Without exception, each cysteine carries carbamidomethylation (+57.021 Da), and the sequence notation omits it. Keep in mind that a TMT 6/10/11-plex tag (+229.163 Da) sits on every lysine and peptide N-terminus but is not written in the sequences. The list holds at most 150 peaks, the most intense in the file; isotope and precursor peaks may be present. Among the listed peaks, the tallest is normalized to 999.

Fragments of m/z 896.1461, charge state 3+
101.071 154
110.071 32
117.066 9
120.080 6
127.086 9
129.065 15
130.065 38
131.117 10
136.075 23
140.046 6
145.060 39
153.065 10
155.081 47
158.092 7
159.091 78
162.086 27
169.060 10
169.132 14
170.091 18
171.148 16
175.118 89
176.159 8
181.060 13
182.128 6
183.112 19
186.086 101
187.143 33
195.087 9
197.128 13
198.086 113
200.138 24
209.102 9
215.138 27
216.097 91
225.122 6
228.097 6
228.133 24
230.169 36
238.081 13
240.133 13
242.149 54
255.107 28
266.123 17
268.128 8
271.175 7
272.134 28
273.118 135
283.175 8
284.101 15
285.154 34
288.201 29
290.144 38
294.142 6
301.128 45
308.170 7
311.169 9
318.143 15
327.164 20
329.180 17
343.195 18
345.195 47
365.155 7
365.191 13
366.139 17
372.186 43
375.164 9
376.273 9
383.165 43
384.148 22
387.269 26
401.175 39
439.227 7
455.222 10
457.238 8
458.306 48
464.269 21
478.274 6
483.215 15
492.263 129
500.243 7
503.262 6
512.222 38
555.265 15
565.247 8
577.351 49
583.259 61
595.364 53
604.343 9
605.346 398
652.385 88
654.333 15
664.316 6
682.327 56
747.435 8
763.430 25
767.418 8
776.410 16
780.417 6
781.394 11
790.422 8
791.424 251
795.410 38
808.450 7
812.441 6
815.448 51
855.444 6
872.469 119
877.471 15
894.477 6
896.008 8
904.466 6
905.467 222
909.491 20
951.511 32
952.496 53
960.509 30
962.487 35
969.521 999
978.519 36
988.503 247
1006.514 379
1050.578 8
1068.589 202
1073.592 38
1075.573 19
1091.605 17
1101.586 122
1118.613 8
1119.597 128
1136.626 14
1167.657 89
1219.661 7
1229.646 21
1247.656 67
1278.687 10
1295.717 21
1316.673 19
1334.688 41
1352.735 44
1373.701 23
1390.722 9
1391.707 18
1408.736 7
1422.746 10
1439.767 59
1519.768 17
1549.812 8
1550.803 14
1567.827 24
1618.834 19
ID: DFIWNTLQSGQVVPGYGHAVLR
Assignment confidence: firm, 99%
Precursor mass error: -2.4 ppm
Explained intensity: 86%
Bond coverage: 21 of 21
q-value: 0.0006
Species: Nematostella vectensis
Neutral mass: 2685.416 Da
Residues the ladder does not order: none
Peak assignments:
* 969.521 = y9+
* 605.346 = b3+
* 1006.514 = b6+
* 791.424 = b4+
* 988.503 = b6-H2O+
* 905.467 = b5+
* 1068.589 = y10+
* 101.071 = immonium Q
* 273.118 = QSG internal
* 492.263 = b2+
* 1119.597 = b7+
* 1101.586 = b7-H2O+
* 872.469 = y8+
* 198.086 = NT-H2O internal
* 186.086 = GQ internal
* 216.097 = NT internal
* 175.118 = y1+
* 1167.657 = y11+
* 652.385 = y6+
* 159.091 = immonium W
* 1247.656 = b8+
* 583.259 = PGYGHA internal
* 1439.767 = y14+
* 242.149 = LQ internal
* 952.496 = y9-NH3+
* 595.364 = y5+
* 815.448 = y7+
* 577.351 = a3+
* 458.306 = y4+
* 155.081 = PG internal
* 345.195 = b1+
* 301.128 = WN internal
* 1352.735 = y13+
* 372.186 = SGQV internal
* 1334.688 = b9+
* 145.060 = SG internal
* 401.175 = QSGQ internal
* 512.222 = PGYGH internal
* 230.169 = cleaved tag
* 978.519 = a6+
* 285.154 = GQV internal
* 187.143 = TL-CO internal
* 110.071 = immonium H
* 288.201 = y2+
* 255.107 = QSG-H2O internal
* 215.138 = TL internal
* 387.269 = y3+
* 763.430 = a4+
* 1567.827 = y15+
* 200.138 = QV-CO internal
* 228.133 = QV internal
* 136.075 = immonium Y
* 1373.701 = b10-H2O+
* 464.269 = a2+
* 1295.717 = y12+
* 1229.646 = b8-H2O+
* 1618.834 = b12+
* 1316.673 = b9-H2O+
* 1391.707 = b10+
* 343.195 = TLQ internal
* 1519.768 = b11+
* 1091.605 = a7+
* 329.180 = NTL internal
* 266.123 = GHA internal
* 877.471 = a5+
* 318.143 = PGY internal
* 1550.803 = y15-NH3+
* 169.132 = VP-CO internal
* 365.191 = GHAV internal
* 197.128 = VP internal
* 1422.746 = y14-NH3+
* 1278.687 = y12-NH3+
* 195.087 = GH internal
* 209.102 = HA internal
* 117.066 = SG-CO internal
* 127.086 = PG-CO internal
* 375.164 = PGYG internal
* 311.169 = NTL-H2O internal
* 457.238 = NTLQ internal
* 1549.812 = y15-H2O+
* 271.175 = y2-NH3+
* 158.092 = y1-NH3+
* 1219.661 = a8+
* 308.170 = HAV internal
* 120.080 = immonium F
* 855.444 = y8-NH3+

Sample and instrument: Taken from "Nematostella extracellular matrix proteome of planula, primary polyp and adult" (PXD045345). Sample source (organism): Nematostella vectensis. Mesoglea decellularized with N-lauryl-sarcosinate and water washes; proteins solubilized in 1 M DTT at 90 °C, TCA precipitated, SP3 trypsin digestion, TMT10plex labelling pooled as TMT9plex, offline high pH RP fractionation, LC-MS/MS on Q Exactive. The sample: material: decellularized mesoglea (extracellular matrix). enzyme=trypsin. The instrument was Q Exactive.